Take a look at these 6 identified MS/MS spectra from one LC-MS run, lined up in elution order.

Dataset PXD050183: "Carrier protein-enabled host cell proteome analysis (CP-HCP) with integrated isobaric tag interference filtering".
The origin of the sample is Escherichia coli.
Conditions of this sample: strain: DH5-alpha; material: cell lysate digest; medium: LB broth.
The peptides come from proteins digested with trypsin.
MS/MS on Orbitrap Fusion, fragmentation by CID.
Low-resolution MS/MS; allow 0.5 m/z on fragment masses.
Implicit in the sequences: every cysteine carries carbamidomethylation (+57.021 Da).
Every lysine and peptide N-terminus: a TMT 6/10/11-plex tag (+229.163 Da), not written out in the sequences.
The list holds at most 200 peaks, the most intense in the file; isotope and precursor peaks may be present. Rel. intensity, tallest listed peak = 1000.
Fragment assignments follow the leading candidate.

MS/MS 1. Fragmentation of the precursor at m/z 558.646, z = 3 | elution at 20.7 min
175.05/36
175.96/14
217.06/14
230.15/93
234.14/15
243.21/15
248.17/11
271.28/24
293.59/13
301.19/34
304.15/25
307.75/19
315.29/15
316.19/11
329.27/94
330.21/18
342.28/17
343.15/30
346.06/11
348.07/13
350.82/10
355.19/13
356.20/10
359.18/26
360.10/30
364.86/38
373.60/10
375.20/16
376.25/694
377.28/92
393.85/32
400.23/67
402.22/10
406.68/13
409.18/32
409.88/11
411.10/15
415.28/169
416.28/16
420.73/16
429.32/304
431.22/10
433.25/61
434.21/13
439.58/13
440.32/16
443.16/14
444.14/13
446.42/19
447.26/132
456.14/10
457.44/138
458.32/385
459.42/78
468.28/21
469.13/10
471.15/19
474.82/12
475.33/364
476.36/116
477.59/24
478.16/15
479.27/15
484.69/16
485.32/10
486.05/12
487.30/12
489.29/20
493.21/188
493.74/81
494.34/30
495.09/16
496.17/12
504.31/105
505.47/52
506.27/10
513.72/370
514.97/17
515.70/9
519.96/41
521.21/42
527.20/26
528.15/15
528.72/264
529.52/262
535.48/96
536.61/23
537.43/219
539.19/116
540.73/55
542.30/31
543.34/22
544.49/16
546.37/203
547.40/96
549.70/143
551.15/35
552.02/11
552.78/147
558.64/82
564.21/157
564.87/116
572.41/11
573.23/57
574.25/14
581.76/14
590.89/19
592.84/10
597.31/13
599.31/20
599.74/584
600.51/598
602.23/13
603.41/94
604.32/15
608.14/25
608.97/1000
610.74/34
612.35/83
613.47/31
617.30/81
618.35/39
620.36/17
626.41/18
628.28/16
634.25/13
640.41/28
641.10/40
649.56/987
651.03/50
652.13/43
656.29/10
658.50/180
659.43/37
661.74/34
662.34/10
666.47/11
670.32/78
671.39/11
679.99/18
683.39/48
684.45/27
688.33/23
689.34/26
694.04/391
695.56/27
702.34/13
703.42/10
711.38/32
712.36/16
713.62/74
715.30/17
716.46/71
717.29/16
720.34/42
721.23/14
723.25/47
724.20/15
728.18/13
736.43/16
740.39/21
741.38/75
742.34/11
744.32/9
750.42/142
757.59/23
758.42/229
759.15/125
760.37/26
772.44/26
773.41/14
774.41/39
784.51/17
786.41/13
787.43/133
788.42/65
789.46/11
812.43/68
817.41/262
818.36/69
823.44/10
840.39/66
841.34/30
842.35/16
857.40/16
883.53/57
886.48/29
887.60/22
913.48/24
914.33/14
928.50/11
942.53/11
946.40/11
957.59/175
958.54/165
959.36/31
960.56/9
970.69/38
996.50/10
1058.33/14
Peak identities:
y1: 175.05
y3: 359.18
y4: 458.32
y5: 573.23
y6: 720.34
y7: 817.41
b1: 329.27
b5 2+: 429.32
b8 2+: 608.97
b9 2+: 658.50
b10 2+: 694.04
b11 2+: 750.42
b8-H2O 2+: 599.74
b9-H2O 2+: 649.56
a2: 457.44
prec-H2O 3+: 552.78
y4 iso1: 459.42
y5 iso1: 574.25
y6 iso1: 721.23
y7 iso1: 818.36
Best hit: VRENEPFDVALR, high

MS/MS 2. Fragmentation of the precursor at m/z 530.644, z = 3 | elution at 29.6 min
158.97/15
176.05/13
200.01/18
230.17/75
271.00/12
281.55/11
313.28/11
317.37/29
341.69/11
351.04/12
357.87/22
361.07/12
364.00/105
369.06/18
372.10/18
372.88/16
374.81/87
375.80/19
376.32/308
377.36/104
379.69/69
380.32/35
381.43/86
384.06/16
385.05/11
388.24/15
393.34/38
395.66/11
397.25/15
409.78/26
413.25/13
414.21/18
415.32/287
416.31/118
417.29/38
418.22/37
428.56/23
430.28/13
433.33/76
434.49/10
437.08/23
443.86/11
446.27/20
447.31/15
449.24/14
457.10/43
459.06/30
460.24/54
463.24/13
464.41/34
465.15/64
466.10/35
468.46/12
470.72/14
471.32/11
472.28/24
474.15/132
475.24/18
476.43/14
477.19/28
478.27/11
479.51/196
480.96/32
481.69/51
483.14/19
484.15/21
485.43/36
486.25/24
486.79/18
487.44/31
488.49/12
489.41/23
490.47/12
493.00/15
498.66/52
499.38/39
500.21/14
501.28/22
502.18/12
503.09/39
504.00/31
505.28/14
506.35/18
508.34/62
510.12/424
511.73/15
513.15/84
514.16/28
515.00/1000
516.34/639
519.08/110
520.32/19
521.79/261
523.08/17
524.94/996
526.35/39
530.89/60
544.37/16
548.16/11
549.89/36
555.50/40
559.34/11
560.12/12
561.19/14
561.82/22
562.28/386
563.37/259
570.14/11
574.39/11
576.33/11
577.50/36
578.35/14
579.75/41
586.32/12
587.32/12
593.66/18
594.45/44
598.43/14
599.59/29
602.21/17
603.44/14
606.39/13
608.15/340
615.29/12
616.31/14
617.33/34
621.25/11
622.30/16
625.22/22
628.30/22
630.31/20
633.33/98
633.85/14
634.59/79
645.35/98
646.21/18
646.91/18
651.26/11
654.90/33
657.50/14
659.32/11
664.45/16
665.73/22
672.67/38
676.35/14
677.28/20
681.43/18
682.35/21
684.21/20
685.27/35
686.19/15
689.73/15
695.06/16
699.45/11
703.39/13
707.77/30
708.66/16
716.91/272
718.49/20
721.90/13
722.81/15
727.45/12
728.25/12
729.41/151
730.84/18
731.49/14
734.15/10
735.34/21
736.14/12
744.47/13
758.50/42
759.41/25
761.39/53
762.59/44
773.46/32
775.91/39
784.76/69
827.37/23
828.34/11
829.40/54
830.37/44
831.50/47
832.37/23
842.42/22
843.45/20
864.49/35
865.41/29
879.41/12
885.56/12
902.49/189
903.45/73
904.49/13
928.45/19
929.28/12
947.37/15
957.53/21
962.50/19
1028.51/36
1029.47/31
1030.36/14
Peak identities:
y1: 376.32
y2: 562.28
y3: 633.33
y4: 761.39
y4 2+: 381.43
b4: 645.35
b5: 758.50
b6: 829.40
b6 2+: 415.32
b7: 957.53
b7 2+: 479.51
b8: 1028.51
b8 2+: 515.00
b9 2+: 608.15
prec-H2O 3+: 524.94
y1 iso1: 377.36
b4 iso1: 646.21
b5 iso1: 759.41
Best hit: SAEQLAQAWK, high

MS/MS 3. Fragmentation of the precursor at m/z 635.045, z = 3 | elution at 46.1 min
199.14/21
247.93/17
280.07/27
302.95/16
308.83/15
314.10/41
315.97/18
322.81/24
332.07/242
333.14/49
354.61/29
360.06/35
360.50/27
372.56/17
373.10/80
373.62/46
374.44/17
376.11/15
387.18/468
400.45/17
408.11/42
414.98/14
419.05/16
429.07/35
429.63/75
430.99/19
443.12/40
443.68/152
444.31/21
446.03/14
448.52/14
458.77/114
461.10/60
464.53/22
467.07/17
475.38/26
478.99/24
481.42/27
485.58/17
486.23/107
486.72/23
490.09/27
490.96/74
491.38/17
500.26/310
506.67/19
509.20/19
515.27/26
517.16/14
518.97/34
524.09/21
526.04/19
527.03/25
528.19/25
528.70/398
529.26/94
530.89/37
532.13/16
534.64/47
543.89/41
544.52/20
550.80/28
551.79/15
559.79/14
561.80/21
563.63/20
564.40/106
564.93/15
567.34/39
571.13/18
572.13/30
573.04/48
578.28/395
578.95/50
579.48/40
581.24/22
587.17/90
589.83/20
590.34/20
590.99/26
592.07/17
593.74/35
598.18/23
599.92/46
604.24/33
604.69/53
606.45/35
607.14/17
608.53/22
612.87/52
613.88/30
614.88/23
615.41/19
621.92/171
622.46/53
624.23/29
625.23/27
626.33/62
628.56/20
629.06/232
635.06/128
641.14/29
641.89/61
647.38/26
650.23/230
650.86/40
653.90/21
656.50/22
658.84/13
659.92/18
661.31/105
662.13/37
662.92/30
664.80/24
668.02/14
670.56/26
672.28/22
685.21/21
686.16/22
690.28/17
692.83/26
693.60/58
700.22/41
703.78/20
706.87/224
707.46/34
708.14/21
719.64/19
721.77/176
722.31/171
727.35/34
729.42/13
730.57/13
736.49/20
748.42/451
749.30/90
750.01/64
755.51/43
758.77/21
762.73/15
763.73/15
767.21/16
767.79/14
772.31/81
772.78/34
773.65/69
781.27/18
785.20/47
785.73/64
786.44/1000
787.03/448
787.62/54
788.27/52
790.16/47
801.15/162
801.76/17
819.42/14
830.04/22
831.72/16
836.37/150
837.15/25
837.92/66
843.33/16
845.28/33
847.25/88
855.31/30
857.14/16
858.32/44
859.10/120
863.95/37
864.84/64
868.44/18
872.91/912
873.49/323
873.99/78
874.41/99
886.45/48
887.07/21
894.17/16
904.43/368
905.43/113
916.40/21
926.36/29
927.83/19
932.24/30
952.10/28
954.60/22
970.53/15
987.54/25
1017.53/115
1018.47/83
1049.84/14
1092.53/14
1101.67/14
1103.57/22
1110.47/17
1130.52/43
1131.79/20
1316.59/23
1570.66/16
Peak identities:
y6: 604.24
y7: 661.31
y8: 748.42
y9: 847.25
y10: 904.43
y11: 1017.53
y12: 1130.52
y14: 1316.59
b3 2+: 387.18
b6 2+: 528.70
b7 2+: 578.28
b10 2+: 706.87
b11 2+: 772.31
b12 2+: 801.15
b13 2+: 836.37
y10-H2O 2+ or b4 2+: 443.68
b5 2+ or y11-H2O 2+: 500.26
b1 or y6-NH3: 587.17
prec-H2O 3+: 629.06
y7 iso1: 662.13
y8 iso1: 749.30
y10 iso1: 905.43
y11 iso1: 1018.47
Best hit: KGEILGVSGLMGAGR, high

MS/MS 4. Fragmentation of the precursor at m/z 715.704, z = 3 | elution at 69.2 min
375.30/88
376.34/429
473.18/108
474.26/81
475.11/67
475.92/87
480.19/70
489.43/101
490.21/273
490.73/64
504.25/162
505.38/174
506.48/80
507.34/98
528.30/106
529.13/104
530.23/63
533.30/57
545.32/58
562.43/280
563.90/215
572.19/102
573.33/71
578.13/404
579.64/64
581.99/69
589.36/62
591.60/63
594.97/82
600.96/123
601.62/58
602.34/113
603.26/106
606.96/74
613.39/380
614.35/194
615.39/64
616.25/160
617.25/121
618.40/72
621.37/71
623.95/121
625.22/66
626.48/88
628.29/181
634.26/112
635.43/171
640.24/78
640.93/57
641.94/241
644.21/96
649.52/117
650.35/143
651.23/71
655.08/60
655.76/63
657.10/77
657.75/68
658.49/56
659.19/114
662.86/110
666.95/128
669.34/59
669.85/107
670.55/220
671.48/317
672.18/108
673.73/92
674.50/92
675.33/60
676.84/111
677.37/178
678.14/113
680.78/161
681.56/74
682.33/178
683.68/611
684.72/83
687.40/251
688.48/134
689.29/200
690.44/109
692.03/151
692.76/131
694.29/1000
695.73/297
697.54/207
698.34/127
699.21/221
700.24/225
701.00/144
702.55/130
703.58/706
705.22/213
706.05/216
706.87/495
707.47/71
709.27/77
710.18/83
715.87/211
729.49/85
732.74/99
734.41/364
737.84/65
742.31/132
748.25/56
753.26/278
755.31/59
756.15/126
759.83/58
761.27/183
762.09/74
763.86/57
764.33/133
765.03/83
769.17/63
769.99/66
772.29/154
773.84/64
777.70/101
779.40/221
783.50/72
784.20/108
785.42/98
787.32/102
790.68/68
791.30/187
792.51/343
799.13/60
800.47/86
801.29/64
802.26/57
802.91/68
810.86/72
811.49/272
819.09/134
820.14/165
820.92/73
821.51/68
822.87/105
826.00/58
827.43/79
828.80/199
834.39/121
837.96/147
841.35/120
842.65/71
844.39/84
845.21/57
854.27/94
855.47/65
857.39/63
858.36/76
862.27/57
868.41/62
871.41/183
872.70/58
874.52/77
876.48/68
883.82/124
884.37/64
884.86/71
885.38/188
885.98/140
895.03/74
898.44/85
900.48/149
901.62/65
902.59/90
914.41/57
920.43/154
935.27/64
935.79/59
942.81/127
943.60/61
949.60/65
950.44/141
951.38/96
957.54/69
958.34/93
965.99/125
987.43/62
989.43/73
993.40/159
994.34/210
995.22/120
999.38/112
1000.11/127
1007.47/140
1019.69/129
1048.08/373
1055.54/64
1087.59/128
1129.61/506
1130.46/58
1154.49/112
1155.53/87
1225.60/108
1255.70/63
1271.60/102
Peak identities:
y1: 376.34
y2: 562.43
y3: 677.37
y4: 734.41
y6: 920.43
b3: 602.34
b6: 950.44
b7: 1007.47
b8: 1154.49
b8 2+: 578.13
b9: 1225.60
b9 2+: 613.39
b10 2+: 641.94
b13 2+: 792.51
b6 iso1: 951.38
b8 iso1: 1155.53
Best hit: LMQQGYGFAGEGDWK, fairly high

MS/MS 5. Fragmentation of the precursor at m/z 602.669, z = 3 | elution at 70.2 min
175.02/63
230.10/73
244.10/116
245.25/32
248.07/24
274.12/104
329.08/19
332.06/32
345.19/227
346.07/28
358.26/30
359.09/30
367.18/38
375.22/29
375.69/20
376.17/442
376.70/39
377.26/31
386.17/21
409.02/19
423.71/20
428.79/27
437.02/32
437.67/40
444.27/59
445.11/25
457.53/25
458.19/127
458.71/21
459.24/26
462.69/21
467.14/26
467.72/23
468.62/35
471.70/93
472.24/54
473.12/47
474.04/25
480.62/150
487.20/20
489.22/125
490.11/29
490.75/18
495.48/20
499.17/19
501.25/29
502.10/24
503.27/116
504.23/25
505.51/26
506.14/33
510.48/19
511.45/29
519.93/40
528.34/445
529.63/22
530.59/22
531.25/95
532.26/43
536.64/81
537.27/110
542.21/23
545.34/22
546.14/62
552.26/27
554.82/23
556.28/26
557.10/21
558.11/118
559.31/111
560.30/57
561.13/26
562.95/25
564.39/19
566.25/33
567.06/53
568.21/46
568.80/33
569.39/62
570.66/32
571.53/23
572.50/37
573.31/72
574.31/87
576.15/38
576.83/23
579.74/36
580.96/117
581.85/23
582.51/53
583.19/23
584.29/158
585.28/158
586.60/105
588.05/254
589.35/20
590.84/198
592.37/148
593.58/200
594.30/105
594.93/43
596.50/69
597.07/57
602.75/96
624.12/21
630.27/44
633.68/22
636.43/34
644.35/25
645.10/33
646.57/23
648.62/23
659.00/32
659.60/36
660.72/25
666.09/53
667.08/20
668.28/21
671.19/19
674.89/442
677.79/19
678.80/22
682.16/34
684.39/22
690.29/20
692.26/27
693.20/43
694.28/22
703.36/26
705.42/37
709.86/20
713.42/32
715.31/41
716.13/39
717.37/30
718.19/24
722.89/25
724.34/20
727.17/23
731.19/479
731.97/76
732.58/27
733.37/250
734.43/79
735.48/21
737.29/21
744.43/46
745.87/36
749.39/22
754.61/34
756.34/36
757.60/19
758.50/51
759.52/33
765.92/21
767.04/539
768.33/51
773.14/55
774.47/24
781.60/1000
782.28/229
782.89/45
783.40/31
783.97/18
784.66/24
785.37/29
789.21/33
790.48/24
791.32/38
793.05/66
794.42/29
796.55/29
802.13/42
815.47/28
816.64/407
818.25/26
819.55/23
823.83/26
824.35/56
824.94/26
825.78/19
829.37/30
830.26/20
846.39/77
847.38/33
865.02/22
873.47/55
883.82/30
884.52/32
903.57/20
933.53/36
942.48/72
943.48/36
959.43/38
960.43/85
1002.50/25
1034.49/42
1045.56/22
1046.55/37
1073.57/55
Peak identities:
y1: 175.02
y2: 274.12
y3: 345.19
y4: 458.19
y6: 733.37
y8: 933.53
b3: 573.31
b4: 630.27
b5: 744.43
b6: 873.47
b7: 960.43
b7 2+: 480.62
b8: 1073.57
b8 2+: 537.27
b10 2+: 674.89
b11 2+: 731.19
b12 2+: 767.04
b13 2+: 816.64
b7-H2O 2+: 471.70
b8-H2O 2+: 528.34
b9-H2O 2+: 592.37
y6 iso1: 734.43
Best hit: LETGNESLQFIAVR, high

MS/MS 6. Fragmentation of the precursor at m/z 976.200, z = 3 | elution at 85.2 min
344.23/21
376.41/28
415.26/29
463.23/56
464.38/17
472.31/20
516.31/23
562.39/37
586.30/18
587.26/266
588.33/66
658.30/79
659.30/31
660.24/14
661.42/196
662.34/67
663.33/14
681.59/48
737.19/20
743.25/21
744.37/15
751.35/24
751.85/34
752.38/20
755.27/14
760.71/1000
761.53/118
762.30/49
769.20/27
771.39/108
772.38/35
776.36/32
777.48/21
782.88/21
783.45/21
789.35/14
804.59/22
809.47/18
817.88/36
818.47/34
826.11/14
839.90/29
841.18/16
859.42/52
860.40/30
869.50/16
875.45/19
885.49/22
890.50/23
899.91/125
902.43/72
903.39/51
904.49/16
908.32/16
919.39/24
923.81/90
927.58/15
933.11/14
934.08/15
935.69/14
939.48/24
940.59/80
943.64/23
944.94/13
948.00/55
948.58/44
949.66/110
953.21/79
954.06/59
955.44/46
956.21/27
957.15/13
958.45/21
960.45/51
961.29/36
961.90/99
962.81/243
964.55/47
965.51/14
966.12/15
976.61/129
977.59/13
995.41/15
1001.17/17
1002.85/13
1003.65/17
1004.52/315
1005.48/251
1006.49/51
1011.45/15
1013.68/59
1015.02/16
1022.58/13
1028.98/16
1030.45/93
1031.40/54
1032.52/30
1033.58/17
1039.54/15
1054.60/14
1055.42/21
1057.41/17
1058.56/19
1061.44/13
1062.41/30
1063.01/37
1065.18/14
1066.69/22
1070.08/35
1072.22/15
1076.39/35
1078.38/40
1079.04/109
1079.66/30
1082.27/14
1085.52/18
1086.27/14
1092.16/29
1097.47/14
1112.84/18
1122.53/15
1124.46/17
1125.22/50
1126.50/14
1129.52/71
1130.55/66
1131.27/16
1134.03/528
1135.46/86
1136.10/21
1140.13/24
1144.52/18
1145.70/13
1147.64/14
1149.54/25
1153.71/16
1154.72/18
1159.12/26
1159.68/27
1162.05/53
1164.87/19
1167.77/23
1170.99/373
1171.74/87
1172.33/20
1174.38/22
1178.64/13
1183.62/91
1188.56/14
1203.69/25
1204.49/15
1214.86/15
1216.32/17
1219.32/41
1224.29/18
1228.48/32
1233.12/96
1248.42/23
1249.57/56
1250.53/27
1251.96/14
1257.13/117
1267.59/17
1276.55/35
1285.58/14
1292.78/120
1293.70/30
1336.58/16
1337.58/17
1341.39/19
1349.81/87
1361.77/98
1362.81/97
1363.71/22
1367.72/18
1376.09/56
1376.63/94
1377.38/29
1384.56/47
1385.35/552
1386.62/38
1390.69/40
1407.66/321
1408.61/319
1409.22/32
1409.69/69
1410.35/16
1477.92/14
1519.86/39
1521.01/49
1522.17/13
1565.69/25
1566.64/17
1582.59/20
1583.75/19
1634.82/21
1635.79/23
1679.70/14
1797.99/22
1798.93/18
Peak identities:
y2: 463.23
y3: 562.39
y4: 661.42
y5: 776.36
y7: 1004.52
y8: 1361.77
y10: 1519.86
y10 2+: 760.71
y11: 1634.82
y11 2+: 817.88
y12: 1797.99
y12 2+: 899.91
y15 2+: 1079.04
y16 2+: 1135.46
y17 2+: 1170.99
y19 2+: 1257.13
b1: 344.23
b2: 415.26
b3: 472.31
b4: 587.26
b5: 658.30
b6: 771.39
b7: 902.43
b8: 1030.45
b9: 1129.52
b11: 1407.66
b13: 1565.69
b14 2+: 961.90
b17 2+: 1134.03
b19 2+: 1233.12
y2 iso1: 464.38
b4 iso1: 588.33
b5 iso1: 659.30
y4 iso1: 662.34
b6 iso1: 772.38
y5 iso1: 777.48
b7 iso1: 903.39
y7 iso1: 1005.48
b8 iso1: 1031.40
y8 iso1: 1362.81
b11 iso1: 1408.61
b13 iso1: 1566.64
y11 iso1: 1635.79
y12 iso1: 1798.93
Best hit: NAGDAIMQVYDGTKPMDVVSK, high